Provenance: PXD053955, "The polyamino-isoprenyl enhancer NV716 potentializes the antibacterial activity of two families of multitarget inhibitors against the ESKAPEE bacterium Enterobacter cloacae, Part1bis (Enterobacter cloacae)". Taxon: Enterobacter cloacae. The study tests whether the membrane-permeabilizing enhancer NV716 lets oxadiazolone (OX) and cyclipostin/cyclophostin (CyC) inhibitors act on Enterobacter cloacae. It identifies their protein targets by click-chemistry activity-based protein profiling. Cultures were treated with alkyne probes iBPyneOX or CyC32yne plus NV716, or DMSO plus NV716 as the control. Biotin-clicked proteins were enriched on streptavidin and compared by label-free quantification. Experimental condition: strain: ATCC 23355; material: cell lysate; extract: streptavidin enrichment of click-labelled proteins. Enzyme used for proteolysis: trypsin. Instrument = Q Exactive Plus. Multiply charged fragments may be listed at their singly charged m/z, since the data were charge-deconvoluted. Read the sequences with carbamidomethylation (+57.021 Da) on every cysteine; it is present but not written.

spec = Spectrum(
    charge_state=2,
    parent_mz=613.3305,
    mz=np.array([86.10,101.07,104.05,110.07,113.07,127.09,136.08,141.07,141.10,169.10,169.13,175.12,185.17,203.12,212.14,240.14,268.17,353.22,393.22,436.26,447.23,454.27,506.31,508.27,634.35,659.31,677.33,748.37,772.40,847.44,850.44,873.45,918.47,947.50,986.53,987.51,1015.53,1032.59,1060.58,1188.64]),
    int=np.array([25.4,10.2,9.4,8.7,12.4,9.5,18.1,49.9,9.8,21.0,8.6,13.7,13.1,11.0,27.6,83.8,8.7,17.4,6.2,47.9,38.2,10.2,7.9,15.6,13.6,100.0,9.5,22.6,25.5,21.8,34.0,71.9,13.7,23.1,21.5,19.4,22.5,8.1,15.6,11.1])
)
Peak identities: [(175.12, "y(1) +R"), (447.23, "y(4) +GSQ"), (659.31, "y(6) +PD"), (772.40, "y(7) +L"), (873.45, "y(8) +T"), (986.53, "y(9) +I"), (141.07, "b(1) +(carb)-P"), (240.14, "b(2) +V"), (353.22, "b(3) +I"), (454.27, "b(4) +T"), (436.26, "b(4)-18"), (113.07, "a(1)"), (212.14, "a(2)"), (86.10, "imm L/I"), (101.07, "imm Q")]
Assignment: (carb)-PVITLPDGSQR (85%) / something else (15%)
Mods: carbamylation on the N-terminus; Monoisotopic mass: 1224.6463 Da; Precursor mass error: +0.2 ppm; Share of listed intensity explained: 61%; Bond coverage: 7 of 10; Neutral mass: 1224.646 Da; Order not fixed by the main ion series: P6-D7, G8-Q10